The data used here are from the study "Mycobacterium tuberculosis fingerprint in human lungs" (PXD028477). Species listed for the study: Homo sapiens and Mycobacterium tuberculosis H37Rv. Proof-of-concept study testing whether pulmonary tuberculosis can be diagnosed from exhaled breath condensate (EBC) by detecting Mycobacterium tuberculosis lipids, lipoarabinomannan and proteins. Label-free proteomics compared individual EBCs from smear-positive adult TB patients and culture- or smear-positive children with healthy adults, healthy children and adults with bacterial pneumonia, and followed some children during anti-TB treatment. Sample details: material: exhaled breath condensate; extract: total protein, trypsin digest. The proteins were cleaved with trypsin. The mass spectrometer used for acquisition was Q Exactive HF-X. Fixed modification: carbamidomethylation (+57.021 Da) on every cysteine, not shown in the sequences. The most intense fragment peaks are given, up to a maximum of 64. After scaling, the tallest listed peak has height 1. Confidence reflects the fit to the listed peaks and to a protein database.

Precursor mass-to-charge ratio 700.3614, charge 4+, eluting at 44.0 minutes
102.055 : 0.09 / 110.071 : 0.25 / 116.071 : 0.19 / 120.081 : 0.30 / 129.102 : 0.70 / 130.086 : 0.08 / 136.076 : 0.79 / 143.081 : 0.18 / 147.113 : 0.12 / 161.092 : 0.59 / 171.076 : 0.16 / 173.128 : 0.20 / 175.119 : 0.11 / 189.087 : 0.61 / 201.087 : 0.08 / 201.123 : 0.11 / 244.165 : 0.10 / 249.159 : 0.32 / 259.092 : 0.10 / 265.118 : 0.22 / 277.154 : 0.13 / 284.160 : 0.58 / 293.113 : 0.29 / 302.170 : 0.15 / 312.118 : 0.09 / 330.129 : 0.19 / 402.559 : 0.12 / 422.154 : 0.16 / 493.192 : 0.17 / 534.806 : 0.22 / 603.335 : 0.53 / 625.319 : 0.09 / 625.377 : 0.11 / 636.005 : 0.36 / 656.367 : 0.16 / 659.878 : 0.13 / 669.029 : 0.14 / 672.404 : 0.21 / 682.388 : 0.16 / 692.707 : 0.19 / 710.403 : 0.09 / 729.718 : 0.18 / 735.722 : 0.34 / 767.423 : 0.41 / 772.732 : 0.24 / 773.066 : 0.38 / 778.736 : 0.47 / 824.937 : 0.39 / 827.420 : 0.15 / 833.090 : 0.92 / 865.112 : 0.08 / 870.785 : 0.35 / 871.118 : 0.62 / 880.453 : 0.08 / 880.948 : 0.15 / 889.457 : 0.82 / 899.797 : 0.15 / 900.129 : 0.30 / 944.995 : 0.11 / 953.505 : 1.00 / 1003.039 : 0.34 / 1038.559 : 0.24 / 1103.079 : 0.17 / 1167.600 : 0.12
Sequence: TSLYEEAVKEDNTIHWTRPQKPR [99%]
Formula: C123H192N36O39
Calculated mass: 2797.4147 Da
Precursor error: +0.6 ppm
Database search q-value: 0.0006
Neutral mass: 2797.416 Da
Termini: one end was not made by the enzyme
Order not fixed by the main ion series: W16-R18, P19-P22
Peak annotations:
| m/z | ion |
|---|---|
| 175.119 | y1+ |
| 625.377 | y5+ |
| 534.806 | y8++ |
| 603.335 | y9++ |
| 402.559 | y9+++ |
| 659.878 | y10++ |
| 710.403 | y11++ |
| 767.423 | y12++ |
| 824.937 | y13++ |
| 889.457 | y14++ |
| 953.505 | y15++ |
| 636.005 | y15+++ |
| 1003.039 | y16++ |
| 669.029 | y16+++ |
| 1038.559 | y17++ |
| 692.707 | y17+++ |
| 1103.079 | y18++ |
| 735.722 | y18+++ |
| 1167.600 | y19++ |
| 778.736 | y19+++ |
| 833.090 | y20+++ |
| 870.785 | y21+++ |
| 899.797 | y22+++ |
| 189.087 | b2+ |
| 302.170 | b3+ |
| 880.453 | y14-H2O++ |
| 880.948 | y14-NH3++ |
| 944.995 | y15-NH3++ |
| 171.076 | b2-H2O+ |
| 284.160 | b3-H2O+ |
| 161.092 | a2+ |
| 173.128 | SL-CO internal |
| 201.087 | EA internal |
| 201.123 | SL internal |
| 249.159 | LY-CO internal |
| 259.092 | EE internal |
| 265.118 | YE-CO internal |
| 277.154 | LY internal |
| 293.113 | YE internal |
| 312.118 | EEA-H2O internal |
| 330.129 | EEA internal |
| 422.154 | YEE internal |
| 493.192 | YEEA internal |
| 102.055 | Imm-E |
| 110.071 | Imm-H |
| 136.076 | Imm-Y |
| 871.118 | y21+++ isotope |
| 900.129 | y22+++ isotope |